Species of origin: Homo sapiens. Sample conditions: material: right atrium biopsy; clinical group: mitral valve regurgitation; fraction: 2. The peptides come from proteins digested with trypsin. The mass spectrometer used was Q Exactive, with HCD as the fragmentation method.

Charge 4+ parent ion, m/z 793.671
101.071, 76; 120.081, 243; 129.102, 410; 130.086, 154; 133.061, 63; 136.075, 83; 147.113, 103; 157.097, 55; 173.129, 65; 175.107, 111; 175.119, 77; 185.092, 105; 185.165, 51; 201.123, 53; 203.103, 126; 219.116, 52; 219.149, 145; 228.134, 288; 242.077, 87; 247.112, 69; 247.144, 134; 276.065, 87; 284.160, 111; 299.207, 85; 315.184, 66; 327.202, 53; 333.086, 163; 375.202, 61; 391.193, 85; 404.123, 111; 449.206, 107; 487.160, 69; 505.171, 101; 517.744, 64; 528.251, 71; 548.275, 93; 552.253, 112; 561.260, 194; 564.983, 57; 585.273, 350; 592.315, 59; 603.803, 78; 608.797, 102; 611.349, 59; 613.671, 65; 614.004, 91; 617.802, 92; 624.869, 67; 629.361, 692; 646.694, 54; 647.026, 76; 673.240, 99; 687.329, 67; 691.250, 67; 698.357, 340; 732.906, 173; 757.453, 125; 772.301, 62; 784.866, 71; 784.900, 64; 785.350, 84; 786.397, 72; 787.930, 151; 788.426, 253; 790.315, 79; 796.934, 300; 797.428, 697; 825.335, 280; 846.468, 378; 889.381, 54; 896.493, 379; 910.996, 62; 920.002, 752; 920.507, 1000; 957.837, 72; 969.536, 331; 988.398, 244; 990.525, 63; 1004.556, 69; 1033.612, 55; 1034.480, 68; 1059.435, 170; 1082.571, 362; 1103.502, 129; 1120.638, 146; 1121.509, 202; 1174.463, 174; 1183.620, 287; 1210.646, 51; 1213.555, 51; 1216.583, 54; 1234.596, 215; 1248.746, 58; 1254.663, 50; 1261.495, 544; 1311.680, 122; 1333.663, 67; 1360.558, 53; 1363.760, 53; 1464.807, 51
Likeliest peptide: TTVM(ox)VKNEDSLVFVQTDKSIYKPGQTVK (confidence 0.99)
Modifications: oxidation on M4
Elemental formula: C140H231N35O46S
Matched intensity: 59%
Backbone bonds with an ion: 17 of 27
Source protein: Alpha-2-macroglobulin (A2M, P01023)
Taxon: Homo sapiens
Stretches of unproven order: V3-M4, K6-D9, I20-Y21, P23-V27
Peak assignments:
101.071  imm Q
120.081  imm F
129.102  y1-H2O
130.086  y1-NH3
136.075  imm Y
147.113  y1
173.129  TV-CO internal
175.107  a2
185.092  b2-H2O
201.123  TV internal
203.103  b2
219.116  VM(ox)-CO internal
219.149  VF-CO internal
228.134  VQ internal
247.112  VM(ox) internal
247.144  VF internal
284.160  b3-H2O
315.184  y6^2+
375.202  M(ox)VK internal
449.206  b4
517.744  b9^2+
548.275  b5
552.253  b10-H2O^2+
561.260  b10^2+
608.797  b11-H2O^2+
611.349  y6-H2O
613.671  y16^3+
614.004  y16^3+ iso1
617.802  b11^2+
624.869  y11^2+
629.361  y6
646.694  y17^3+
647.026  y17^3+ iso1
732.906  y13^2+
757.453  y7
787.930  y14-H2O^2+
788.426  y14-NH3^2+
796.934  y14^2+
846.468  y15^2+
910.996  y16-H2O^2+
920.002  y16^2+
920.507  y16^2+ iso1
969.536  y17^2+
990.525  y26^3+
1033.612  y9
1034.480  b9
1103.502  b10-H2O
1120.638  y10
1121.509  b10
1216.583  b11-H2O
1234.596  b11
1311.680  b23-H2O^2+
1333.663  b12
1363.760  y12
1464.807  y13